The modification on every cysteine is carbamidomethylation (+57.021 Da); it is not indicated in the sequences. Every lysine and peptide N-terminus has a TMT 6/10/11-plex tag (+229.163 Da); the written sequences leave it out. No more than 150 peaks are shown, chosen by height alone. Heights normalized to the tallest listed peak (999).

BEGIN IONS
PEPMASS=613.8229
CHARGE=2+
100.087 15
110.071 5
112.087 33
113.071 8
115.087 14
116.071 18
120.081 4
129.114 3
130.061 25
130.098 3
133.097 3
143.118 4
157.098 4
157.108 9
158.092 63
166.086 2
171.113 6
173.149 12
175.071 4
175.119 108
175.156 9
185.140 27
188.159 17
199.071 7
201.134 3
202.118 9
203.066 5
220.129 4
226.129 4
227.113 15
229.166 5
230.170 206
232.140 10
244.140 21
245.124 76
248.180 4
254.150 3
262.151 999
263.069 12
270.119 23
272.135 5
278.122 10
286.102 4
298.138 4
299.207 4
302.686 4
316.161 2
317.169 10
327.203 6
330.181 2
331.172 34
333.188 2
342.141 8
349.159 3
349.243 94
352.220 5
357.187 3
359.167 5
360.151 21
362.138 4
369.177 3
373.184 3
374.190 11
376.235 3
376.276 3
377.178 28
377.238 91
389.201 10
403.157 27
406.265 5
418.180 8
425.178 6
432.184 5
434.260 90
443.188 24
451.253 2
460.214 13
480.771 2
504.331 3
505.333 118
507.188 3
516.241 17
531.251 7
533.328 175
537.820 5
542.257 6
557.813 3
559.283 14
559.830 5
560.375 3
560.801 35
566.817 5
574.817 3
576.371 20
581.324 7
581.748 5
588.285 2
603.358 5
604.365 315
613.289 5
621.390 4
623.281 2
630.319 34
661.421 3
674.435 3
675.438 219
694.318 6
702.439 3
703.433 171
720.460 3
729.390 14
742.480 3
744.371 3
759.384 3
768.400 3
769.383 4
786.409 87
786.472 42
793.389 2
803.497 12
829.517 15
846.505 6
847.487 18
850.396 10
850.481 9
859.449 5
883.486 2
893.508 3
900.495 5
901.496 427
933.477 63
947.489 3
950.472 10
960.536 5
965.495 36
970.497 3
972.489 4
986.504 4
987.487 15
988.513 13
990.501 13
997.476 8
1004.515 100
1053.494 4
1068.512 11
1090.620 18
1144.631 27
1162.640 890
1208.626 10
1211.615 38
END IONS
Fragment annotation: 175.119 is y1, 262.151 is y2, 377.178 is y3, 623.281 is y5, 694.318 is y6, 793.389 is y7, 377.238 is b1, 434.260 is b2, 533.328 is b3, 604.365 is b4, 703.433 is b5, 965.495 is b7, 157.108 is y1-18, 158.092 is y1-17, 244.140 is y2-18, 245.124 is y2-17, 359.167 is y3-18, 360.151 is y3-17, 460.214 is y4-64, 507.188 is y4-17, 559.283 is y5-64, 630.319 is y6-64, 729.390 is y7-64, 786.409 is y8-64, 786.472 is b6-64, 901.496 is b7-64, 947.489 is b7-18, 349.243 is a1, 406.265 is a2, 505.333 is a3, 576.371 is a4, 675.438 is a5, 143.118 is internal VA-28, 157.098 is internal GV, 171.113 is internal VA, 175.071 is internal DS-28, 203.066 is internal DS, 263.069 is internal M[+15.9949]D, 327.203 is internal GVAV, 362.138 is internal VM[+15.9949]D, 112.087 is Imm-R-17, 120.081 is Imm-F, 129.114 is Imm-R, 230.170 is intact tag
Putative IDs:
1) FGVAVM[+15.9949]DSR	99%
Formula: C50[13C]4H88N13[15N]O16S
Precursor error: -1.3 ppm
Matched intensity: 65%
Bond coverage: 8 of 8
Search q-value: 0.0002
Protein: Acetyl-coenzyme A carboxylase carboxyl transferase subunit beta (accD, Q99TG2)
Position in protein: 123-131
Organism: Staphylococcus aureus
Neutral mass: 1225.631 Da

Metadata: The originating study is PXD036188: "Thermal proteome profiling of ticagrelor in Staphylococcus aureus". Organism of origin: Staphylococcus aureus. Sample conditions: tmt mix: ticagrelor doses and temperatures (2D thermal proteome profiling). The protein sample was treated with trypsin for digestion. Data acquired on Q Exactive.